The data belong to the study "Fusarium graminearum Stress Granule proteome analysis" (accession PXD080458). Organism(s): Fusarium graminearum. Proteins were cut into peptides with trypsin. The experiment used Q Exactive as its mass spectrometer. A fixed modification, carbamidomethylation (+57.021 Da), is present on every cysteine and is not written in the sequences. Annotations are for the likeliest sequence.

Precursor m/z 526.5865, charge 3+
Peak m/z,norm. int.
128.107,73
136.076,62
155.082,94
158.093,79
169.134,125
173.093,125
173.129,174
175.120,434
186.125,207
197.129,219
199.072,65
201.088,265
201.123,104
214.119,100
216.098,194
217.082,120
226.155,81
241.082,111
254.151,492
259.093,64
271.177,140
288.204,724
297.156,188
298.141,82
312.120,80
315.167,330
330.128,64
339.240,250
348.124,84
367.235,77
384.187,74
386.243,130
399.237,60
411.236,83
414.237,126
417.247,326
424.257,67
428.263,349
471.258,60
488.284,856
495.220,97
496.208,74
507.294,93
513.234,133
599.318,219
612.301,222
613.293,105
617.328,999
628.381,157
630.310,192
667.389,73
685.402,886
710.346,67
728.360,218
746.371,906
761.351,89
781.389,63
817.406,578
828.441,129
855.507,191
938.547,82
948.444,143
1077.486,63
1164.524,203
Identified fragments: 158.09 -> y1-NH3; 173.09 -> int. AE-CO; 173.13 -> a2; 175.12 -> y1; 186.13 -> int. NV-CO; 199.07 -> int. SE-H2O; 201.09 -> int. AE; 201.12 -> b2; 214.12 -> int. NV; 216.10 -> int. TN; 217.08 -> int. SE; 241.08 -> int. EE-H2O; 259.09 -> int. EE; 271.18 -> y2-NH3; 288.20 -> y2; 297.16 -> b3-H2O; 298.14 -> b3-NH3; 312.12 -> int. AEE-H2O; 315.17 -> b3; 330.13 -> int. AEE; 348.12 -> int. SEM; 386.24 -> a4; 399.24 -> y3-H2O; 414.24 -> b4; 417.25 -> y3; 471.26 -> y4-NH3; 488.28 -> y4; 599.32 -> y5-H2O; 612.30 -> b6-H2O; 617.33 -> y5; 630.31 -> b6; 728.36 -> y6-H2O; 746.37 -> y6; 761.35 -> b7; 817.41 -> y7; 948.44 -> y8; 1077.49 -> y9; 1164.52 -> y10
Best hit: VTNVSEMAEEAELR
Reliability: confident
Mods: none; Theoretical neutral mass: 1576.7403 Da; Protein match: Eukaryotic translation initiation factor 3 subunit G (TIF35, A0A2H3HAH5); Precursor neutral mass: 1576.738 Da